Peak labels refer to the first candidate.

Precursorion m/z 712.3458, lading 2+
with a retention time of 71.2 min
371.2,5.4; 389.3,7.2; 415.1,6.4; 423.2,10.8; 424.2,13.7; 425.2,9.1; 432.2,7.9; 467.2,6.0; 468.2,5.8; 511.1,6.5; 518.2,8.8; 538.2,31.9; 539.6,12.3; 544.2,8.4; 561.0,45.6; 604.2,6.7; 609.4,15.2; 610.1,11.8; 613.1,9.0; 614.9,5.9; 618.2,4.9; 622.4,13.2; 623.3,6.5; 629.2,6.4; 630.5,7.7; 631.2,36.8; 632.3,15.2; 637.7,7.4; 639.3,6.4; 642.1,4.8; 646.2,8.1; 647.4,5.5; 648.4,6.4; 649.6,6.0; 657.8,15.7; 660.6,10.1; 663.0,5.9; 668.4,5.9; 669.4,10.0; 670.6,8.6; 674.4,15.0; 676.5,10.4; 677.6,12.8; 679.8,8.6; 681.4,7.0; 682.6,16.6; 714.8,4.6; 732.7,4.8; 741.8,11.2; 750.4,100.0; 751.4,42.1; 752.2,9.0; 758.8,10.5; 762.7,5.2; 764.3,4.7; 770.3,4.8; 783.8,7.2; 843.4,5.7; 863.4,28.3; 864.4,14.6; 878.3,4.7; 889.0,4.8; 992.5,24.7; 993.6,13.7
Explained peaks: b3-NH3 = 415.1 | b3 = 432.2 | y3 = 467.2 | y4 = 538.2 | b4-NH3 = 544.2 | y9(2+) or b9(2+) = 561.0 | y10(2+) = 609.4 | b5 = 674.4 | y6 = 750.4 | y6 M+1 = 751.4 | y7 = 863.4 | y7 M+1 = 864.4 | y8 = 992.5 | y8 M+1 = 993.6
Ranked matches:
1. (carb)-YPKEIPDAYER, 0.50
2. YPK(carb)EIPDAYER, 0.35
The doubt is over which residue is modified.
Precursor neutral mass: 1422.677 Da

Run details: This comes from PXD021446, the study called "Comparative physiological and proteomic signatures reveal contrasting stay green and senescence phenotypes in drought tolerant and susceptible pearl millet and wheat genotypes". The study's record names Triticum aestivum and [Pennisetum] glaucum subsp. monodii. Conditions of this sample: extract: total protein, SDS-PAGE pre-fractionated, in-gel tryptic digest. Cleavage enzyme: trypsin. Instrument = LTQ Orbitrap Elite; fragmentation = CID. MS2 resolution: low (0.5 m/z tolerance).